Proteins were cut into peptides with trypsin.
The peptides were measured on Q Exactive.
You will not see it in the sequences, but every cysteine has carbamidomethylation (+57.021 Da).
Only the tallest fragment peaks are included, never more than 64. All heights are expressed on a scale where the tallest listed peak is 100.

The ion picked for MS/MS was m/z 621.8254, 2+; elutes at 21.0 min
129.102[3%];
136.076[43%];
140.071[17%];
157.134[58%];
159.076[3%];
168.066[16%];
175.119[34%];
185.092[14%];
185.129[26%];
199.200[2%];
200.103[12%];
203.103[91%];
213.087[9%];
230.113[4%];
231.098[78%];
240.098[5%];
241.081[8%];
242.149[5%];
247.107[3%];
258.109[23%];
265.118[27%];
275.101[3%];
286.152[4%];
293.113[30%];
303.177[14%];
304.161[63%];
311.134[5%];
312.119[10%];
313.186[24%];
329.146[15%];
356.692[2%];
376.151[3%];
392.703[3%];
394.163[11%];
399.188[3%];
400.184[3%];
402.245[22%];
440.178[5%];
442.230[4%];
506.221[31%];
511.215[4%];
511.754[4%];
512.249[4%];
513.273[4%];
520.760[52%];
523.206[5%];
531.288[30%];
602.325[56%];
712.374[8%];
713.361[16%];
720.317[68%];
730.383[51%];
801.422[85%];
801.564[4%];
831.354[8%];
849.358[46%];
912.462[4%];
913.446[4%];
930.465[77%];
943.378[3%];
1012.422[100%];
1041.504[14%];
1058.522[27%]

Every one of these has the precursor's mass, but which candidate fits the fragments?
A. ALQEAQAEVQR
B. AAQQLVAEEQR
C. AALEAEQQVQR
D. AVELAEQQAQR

ALQEAQAEVQR, labeled A.

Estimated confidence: confident, 99%
Ions assigned: 157.134 a2+ | 175.119 y1+ | 185.129 b2+ | 200.103 internal AQ | 230.113 internal QE-CO | 240.098 internal QE-H2O | 242.149 internal LQ | 258.109 internal QE | 286.152 y2-NH3+ | 303.177 y2+ | 311.134 internal QEA-H2O | 313.186 b3+ | 329.146 internal QEA | 356.692 y6-H2O++ | 392.703 y7-NH3++ | 400.184 internal EAQA | 402.245 y3+ | 442.230 b4+ | 520.760 y9-H2O++ | 531.288 y4+ | 602.325 y5+ | 713.361 y6-NH3+ | 730.383 y6+ | 801.422 y7+ | 912.462 y8-H2O+ | 913.446 y8-NH3+ | 930.465 y8+ | 1041.504 y9-NH3+ | 1058.522 y9+
Probable second peptide in the scan: TEYEVDSDER (2+), giving 231.098 b2+ | 304.161 y2+ | 394.163 b3+ | 506.221 y4+ | 523.206 b4+ | 720.317 y6+ | 849.358 y7+ | 1012.422 y8+